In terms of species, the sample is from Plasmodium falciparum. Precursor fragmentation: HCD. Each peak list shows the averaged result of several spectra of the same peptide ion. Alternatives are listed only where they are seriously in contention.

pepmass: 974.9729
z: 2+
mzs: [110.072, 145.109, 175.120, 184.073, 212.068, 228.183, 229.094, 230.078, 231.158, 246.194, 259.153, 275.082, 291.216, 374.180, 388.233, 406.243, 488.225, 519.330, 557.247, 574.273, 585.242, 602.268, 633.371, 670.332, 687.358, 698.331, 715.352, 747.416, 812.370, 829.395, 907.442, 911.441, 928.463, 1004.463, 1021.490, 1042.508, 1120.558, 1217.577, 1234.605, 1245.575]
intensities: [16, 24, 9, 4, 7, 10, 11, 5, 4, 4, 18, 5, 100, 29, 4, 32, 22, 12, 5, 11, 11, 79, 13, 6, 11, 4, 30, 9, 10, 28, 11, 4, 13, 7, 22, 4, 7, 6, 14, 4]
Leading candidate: [iTRAQ4plex]-NDNNINVNC[Carbamidomethyl]NNIDK[iTRAQ4plex] [near certain]
Modifications: an iTRAQ 4-plex tag on the N-terminus, carbamidomethylation on C9 and an iTRAQ 4-plex tag on K14; Elemental formula: C72[13C]6H129N25[15N]2O29S; Monoisotopic mass: 1947.9312 Da; Backbone bonds with an ion: 13 of 13; Residues whose order the peaks leave open: none
Fragment annotation: 291.216 y1 | 602.268 b4 | 406.243 y2 | 715.352 b5 | 374.180 b2 | 829.395 b6 | 145.109 whole tag | 488.225 b3 | 1021.490 y7 | 259.153 b1 | 1234.605 y9 | 633.371 y4 | 928.463 b7 | 519.330 y3 | 687.358 a5 | 574.273 a4 | 585.242 b4-NH3 | 229.094 internal-NN | 907.442 y6 | 812.370 b6-NH3 | 747.416 y5 | 1004.463 y7-NH3 | 1120.558 y8 | 1217.577 y9-NH3 | 275.082 internal-NC[Carbamidomethyl] | 230.078 internal-DN | 231.158 a1 | 911.441 b7-NH3 | 388.233 y2-H2O | 698.331 b5-NH3 | 1042.508 b8